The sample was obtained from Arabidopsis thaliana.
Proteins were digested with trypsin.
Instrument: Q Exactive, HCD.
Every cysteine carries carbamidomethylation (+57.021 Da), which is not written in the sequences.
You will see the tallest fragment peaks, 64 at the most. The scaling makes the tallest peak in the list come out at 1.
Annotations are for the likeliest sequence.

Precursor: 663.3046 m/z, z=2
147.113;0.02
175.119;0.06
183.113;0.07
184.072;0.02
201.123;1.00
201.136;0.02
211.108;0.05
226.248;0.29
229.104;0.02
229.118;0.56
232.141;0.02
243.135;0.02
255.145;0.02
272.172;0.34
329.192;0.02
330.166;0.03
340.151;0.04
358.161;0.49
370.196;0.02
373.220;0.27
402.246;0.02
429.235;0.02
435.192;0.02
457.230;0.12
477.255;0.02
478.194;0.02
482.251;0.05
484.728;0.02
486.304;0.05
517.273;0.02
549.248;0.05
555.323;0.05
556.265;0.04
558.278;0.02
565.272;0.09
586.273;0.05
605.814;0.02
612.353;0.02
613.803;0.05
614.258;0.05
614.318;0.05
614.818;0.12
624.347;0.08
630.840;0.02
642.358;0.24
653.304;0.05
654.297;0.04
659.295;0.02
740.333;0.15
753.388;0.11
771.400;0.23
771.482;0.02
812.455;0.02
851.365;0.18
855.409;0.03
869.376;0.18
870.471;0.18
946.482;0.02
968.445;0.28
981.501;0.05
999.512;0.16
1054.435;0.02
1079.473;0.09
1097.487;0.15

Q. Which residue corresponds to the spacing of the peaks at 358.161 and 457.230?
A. Gap: 99.069 | Match: valine (V) | Residue mass: 99.068

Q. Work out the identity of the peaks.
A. y1 +R = 175.12, y2 +P = 272.17, y3 +T = 373.22, y4 +I = 486.30, y5 +S(ph) = 653.30, y6 +S = 740.33, y7 +E = 869.38, y7²⁺ = 435.19, y8 +V = 968.45, y8²⁺ = 484.73, y9 +E = 1097.49, y9²⁺ = 549.25, b2 +DI = 229.12, b3 +E = 358.16, b4 +V = 457.23, b5 +E = 586.27, b9 = 1054.44, y2-NH3 = 255.15, y5-H3PO4 = 555.32, y6-H3PO4 = 642.36, y7-H3PO4 = 771.40, y7-H2O = 851.37, y8-H3PO4 = 870.47, y9-H3PO4 = 999.51, y9-H2O = 1079.47, b2-H2O = 211.11, b3-H2O = 340.15, b8-H3PO4 = 855.41, a2 = 201.12, a3 = 330.17, a4 = 429.24, a5 = 558.28, parent-H3PO4²⁺ = 614.32, parent-H2O²⁺ = 654.30, internal IE = 243.14

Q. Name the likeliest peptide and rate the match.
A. DIEVESS(ph)ITPR [0.98]

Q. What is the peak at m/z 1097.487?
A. It is y9 at m/z 1097.487: the last 9 residues (EVESSITPR), charge 1+.

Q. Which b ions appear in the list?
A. b2, b3, b4, b5 and b9.

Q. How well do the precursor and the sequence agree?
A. Taking 663.3029 as the calculated m/z, the error equals +2.6 ppm.